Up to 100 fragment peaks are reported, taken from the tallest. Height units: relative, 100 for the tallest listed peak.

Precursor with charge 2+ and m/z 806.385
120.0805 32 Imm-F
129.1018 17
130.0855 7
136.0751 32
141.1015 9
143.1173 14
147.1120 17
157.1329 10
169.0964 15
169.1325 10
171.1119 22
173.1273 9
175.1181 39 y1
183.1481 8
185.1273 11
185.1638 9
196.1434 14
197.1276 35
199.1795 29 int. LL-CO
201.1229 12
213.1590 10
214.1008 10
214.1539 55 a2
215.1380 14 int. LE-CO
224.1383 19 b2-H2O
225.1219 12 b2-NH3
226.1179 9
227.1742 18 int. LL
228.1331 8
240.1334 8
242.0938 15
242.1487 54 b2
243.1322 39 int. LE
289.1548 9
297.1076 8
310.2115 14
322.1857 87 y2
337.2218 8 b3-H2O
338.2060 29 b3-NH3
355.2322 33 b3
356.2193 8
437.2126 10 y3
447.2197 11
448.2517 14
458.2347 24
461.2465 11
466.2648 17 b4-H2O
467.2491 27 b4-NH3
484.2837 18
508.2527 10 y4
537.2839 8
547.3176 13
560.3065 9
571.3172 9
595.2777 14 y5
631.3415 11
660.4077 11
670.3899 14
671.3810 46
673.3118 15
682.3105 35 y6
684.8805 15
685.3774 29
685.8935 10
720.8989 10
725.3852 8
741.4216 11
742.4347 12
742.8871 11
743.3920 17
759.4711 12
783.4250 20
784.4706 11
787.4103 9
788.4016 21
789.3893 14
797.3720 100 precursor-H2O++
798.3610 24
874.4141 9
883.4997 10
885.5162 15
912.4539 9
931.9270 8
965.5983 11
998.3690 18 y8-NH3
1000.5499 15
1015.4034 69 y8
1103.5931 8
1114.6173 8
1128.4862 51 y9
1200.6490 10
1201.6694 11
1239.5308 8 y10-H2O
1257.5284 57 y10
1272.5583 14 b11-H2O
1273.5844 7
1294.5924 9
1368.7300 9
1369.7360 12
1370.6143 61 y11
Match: QLLEIW[+31.9898]DSSADFR
Conf.: high
Molecular formula: C71H106N18O25 | Calculated monoisotopic mass: 1610.7577 Da

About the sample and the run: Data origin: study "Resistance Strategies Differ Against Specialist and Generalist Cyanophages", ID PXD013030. Protein cleavage by trypsin. For these measurements the instrument was Q Exactive and fragmentation was done by HCD.